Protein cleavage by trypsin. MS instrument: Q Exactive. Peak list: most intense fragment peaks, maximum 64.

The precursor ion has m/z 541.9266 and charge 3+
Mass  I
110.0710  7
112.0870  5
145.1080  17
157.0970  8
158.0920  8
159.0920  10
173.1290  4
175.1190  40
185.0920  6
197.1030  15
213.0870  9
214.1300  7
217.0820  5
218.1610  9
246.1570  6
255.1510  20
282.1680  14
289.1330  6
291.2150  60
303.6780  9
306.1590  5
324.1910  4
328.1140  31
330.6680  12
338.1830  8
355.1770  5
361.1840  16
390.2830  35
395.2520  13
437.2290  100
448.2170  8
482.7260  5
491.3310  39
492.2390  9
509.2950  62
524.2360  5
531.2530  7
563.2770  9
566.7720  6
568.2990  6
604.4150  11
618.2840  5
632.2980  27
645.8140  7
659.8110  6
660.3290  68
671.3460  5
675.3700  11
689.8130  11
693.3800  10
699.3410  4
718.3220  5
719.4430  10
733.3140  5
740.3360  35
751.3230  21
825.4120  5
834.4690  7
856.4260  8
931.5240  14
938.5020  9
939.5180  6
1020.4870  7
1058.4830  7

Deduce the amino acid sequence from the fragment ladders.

The precursor at m/z 541.9266 with charge 3+ has a neutral mass of 1622.758 Da.

The y series is read from the C-terminus and starts from water plus a proton (19.018):
y1 175.1190: +156.1012 = R
y2 306.1590: +131.0400 = M
y3 492.2390: +186.0800 = W
y4 563.2770: +71.0380 = A
y5 660.3290: +97.0520 = P
Remainder from the last y ion to MH+: 963.44 = a stretch that the mass alone does not identify

b-ion series, N-terminus onward, starting at 1.007 (a proton):
b1 246.1570: +245.1497 = T with the terminal +144.10
b2 361.1840: +115.0270 = D
b3 448.2170: +87.0330 = S
b? 751.3230: +303.1060 = a stretch that the mass alone does not identify

The complement of y 660.3290 lies 213.12 from b 751.3230: a gap, perhaps G + R, or N + V

From these steps alone: (+144.10)-TDS<303.1060><213.12>PAWMR.

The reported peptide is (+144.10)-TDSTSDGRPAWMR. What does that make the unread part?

The gap of 303.1060 is TSD, calculated 303.107.
The gap of 213.12 is GR, calculated 213.123.
Whole peptide: calculated 1622.759 Da, measured 1622.758.

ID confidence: firm, 99%
Interpreted peaks: 112.0870 is imm R-NH3, 145.1080 is intact tag, 158.0920 is y1-NH3, 159.0920 is imm W, 175.1190 is y1, 214.1300 is internal-GR, 218.1610 is a1, 246.1570 is b1, 289.1330 is y2-NH3, 306.1590 is y2, 330.6680 is y5++, 355.1770 is internal-PAW, 361.1840 is b2, 437.2290 is y7++, 448.2170 is b3, 482.7260 is b8++, 492.2390 is y3, 531.2530 is b9++, 563.2770 is y4, 566.7720 is b10++, 618.2840 is b5-H2O, 632.2980 is y11++, 659.8110 is b11++, 660.3290 is y5, 689.8130 is y12++, 733.3140 is b6-H2O, 751.3230 is b6, 856.4260 is y7-NH3, 1058.4830 is y9-NH3